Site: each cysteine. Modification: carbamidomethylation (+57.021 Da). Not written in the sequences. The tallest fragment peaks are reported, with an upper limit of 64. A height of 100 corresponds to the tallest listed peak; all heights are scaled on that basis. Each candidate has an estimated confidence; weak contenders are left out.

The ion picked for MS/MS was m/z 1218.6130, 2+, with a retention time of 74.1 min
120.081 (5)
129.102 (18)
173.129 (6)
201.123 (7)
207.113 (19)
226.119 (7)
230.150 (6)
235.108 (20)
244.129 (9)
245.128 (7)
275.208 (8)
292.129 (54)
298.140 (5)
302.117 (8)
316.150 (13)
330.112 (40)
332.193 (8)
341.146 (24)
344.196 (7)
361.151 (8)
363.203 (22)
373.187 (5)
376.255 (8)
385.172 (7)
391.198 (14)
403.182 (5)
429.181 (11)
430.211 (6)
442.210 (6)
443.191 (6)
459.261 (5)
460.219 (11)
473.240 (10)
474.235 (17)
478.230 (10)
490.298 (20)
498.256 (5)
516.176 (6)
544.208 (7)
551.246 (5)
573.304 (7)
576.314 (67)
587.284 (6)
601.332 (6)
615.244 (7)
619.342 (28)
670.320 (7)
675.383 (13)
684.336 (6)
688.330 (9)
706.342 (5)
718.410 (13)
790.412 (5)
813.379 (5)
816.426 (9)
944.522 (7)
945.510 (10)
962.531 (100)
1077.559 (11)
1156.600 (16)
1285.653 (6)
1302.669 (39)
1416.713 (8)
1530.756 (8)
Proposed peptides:
- SFGVSIDSLNNPQDPFVENTKK 0.99
Mods: none; Elemental formula: C107H166N28O37; Bonds covered: 15 of 21; Species: Homo sapiens; Precursor neutral mass: 2435.211 Da
Peaks accounted for:
  120.081 imm F
  129.102 y1-H2O
  173.129 internal SI-CO
  201.123 internal SI
  207.113 a2
  226.119 internal PQ
  230.150 internal TK
  235.108 b2
  244.129 internal GVS
  245.128 internal PF
  275.208 y2
  292.129 b3
  298.140 internal SID-H2O
  316.150 internal SID
  341.146 internal PQD
  344.196 internal PFV
  363.203 a4
  373.187 b4-H2O
  376.255 y3
  391.198 b4
  403.182 internal SIDS
  460.219 b5-H2O
  473.240 internal PFVE
  478.230 b5
  490.298 y4
  573.304 b6-H2O
  587.284 internal PFVEN
  601.332 y5-H2O
  619.342 y5
  684.336 internal PQDPFV
  688.330 b7-H2O
  706.342 b7
  718.410 y6
  944.522 y8-H2O
  945.510 y8-NH3
  962.531 y8
  1077.559 y9
  1285.653 y11-NH3
  1302.669 y11
  1416.713 y12
  1530.756 y13

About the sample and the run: The sample material stems from Homo sapiens. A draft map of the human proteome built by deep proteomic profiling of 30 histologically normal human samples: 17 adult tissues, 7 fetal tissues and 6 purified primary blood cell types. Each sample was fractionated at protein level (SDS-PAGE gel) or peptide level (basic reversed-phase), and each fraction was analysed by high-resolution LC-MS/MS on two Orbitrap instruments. Conditions of this sample: clinical group: histologically normal; time: fetal; material: liver; extract: basic reversed-phase peptide fractionation; method: basic reversed-phase fractionation, LTQ Orbitrap Elite; fraction: 34. Spectra were acquired by HCD fragmentation.